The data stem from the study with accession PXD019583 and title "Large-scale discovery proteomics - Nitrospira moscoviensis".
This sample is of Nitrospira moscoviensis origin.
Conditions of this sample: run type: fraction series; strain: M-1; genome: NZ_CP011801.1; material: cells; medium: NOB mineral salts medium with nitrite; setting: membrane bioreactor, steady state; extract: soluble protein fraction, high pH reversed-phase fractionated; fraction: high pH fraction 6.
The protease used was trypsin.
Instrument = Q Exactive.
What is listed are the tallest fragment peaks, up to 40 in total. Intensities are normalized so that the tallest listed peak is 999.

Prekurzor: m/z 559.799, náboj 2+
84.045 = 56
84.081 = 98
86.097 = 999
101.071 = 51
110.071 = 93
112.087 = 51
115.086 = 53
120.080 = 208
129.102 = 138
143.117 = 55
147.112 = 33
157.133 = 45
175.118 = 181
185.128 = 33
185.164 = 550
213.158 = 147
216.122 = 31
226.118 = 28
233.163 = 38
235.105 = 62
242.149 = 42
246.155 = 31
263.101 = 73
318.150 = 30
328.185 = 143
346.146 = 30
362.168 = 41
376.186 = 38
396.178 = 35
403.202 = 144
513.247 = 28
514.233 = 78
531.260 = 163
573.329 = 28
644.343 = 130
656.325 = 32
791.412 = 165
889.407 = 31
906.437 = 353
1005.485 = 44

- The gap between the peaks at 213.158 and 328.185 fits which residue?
  Observed difference: 115.027. Matching residue: aspartate (D). Residue mass: 115.027.

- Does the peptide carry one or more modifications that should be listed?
  No reportable modification.

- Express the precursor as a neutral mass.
  First m/z − 1.00728, then × 2: 1117.583 Da.

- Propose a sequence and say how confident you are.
  * IVDFLQGNGR (0.99)

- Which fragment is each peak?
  {"86.097": "imm. L/I", "185.164": "a2", "906.437": "y8", "120.080": "imm. F", "175.118": "y1", "791.412": "y7", "531.260": "y5", "213.158": "b2", "403.202": "y4", "328.185": "b3", "644.343": "y6", "514.233": "y5-NH3", "263.101": "DF internal", "235.105": "DF-CO internal", "84.045": "imm. Q-NH3", "101.071": "imm. Q", "112.087": "imm. R-NH3", "242.149": "LQ internal", "362.168": "VDF internal", "376.186": "DFL internal", "889.407": "y8-NH3"}

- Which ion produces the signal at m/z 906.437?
  That's y8 at m/z 906.437, in other words the last 8 residues (DFLQGNGR), charge 1+.

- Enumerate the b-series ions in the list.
  b2 and b3.